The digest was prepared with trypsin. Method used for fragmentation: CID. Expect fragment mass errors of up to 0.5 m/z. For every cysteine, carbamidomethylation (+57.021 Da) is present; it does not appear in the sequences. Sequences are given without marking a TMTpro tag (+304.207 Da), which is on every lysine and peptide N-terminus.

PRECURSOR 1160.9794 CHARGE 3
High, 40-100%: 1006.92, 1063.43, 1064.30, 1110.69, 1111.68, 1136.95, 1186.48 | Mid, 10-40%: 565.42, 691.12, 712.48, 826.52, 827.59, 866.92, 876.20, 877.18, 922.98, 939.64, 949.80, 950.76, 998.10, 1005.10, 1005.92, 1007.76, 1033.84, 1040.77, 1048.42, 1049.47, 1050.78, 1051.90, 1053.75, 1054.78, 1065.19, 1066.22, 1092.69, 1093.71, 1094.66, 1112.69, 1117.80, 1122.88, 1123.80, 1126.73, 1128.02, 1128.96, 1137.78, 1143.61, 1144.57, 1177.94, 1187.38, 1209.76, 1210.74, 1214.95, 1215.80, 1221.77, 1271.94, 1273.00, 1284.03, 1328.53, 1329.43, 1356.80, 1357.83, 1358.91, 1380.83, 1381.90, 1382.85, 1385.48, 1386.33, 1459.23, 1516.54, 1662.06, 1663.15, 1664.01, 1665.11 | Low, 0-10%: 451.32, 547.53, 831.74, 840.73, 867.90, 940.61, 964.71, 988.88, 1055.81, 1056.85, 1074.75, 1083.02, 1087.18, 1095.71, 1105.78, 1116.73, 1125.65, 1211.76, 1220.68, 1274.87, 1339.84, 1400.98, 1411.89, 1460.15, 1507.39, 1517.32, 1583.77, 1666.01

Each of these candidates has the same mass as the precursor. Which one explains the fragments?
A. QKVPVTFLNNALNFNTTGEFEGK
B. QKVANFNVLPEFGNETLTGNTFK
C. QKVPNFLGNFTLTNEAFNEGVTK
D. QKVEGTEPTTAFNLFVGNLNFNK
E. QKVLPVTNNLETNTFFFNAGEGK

It's D: QKVEGTEPTTAFNLFVGNLNFNK. b and y ions with a match: 6 for A, 4 for B, 4 for C, 28 for D and 6 for E.

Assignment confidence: near certain, 99%
Peaks accounted for: 451.32 = y1, 565.42 = y2, 691.12 = b7^2, 712.48 = y3, 826.52 = y4, 827.59 = y4 M+1, 840.73 = b10^2, 876.20 = b11^2, 939.64 = y5, 940.61 = y5 M+1, 949.80 = b12^2, 964.71 = b3, 1006.92 = b13^2, 1053.75 = y6, 1063.43 = b14^2, 1092.69 = y7-18, 1093.71 = b4, 1094.66 = b4 M+1, 1110.69 = y7, 1111.68 = y7 M+1, 1136.95 = b15^2, 1186.48 = b16^2, 1209.76 = y8, 1210.74 = y8 M+1, 1214.95 = b17^2, 1271.94 = b18^2, 1328.53 = b19^2, 1356.80 = y9, 1357.83 = y9 M+1, 1380.83 = b7, 1381.90 = b7 M+1, 1385.48 = b20^2